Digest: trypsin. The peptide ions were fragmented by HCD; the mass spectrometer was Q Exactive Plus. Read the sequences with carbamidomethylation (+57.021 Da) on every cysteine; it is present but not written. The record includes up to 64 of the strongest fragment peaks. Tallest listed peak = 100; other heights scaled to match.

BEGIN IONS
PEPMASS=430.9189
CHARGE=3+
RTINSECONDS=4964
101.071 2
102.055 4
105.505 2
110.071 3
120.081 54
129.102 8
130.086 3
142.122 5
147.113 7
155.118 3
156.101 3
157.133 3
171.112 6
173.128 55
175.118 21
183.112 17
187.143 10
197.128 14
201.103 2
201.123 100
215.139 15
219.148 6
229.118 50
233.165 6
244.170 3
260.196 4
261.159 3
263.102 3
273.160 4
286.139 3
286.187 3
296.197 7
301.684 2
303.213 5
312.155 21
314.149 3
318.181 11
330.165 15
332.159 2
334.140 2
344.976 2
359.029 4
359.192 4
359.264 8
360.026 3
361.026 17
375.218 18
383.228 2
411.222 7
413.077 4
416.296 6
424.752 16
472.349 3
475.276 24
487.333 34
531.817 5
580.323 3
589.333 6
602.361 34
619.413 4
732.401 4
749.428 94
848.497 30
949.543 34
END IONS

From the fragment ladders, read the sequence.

A precursor at m/z 430.9189 with charge 3+ means a neutral mass of 1289.735 Da.

y ions, from the C-terminus, starting at water plus a proton (19.018):
y1 175.118: +156.100 = R
y2 303.213: +128.095 = K
y3 416.296: +113.083 = L/I
y4 487.333: +71.037 = A
y5 602.361: +115.028 = D
y6 749.428: +147.067 = F
y7 848.497: +99.069 = V
y8 949.543: +101.046 = T
From the last y ion to the whole peptide (MH+): 341.20 = a stretch that the mass alone does not identify

What the steps support is [gap 341.20]TVFDALKR; they leave the rest open. L is written for L/I.

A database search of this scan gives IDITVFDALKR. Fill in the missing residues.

IDI accounts for the 341.20 gap (calc. 341.195).
The peptide's calculated mass is 1289.734 Da.

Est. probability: 0.99
Fragment assignments: 120.08 -> imm. F, 175.12 -> y1, 187.14 -> internal-IT-CO, 197.13 -> internal-IT-H2O, 201.12 -> a2, 215.14 -> internal-IT, 229.12 -> b2, 244.17 -> y4++, 263.10 -> internal-FD, 286.19 -> y2-NH3, 301.68 -> y5++, 303.21 -> y2, 312.16 -> internal-DIT-H2O, 330.17 -> internal-DIT, 334.14 -> internal-FDA, 375.22 -> y6++, 416.30 -> y3, 424.75 -> y7++, 475.28 -> y8++, 487.33 -> y4, 531.82 -> y9++, 580.32 -> y10-H2O++, 589.33 -> y10++, 602.36 -> y5, 732.40 -> y6-NH3, 749.43 -> y6, 848.50 -> y7, 949.54 -> y8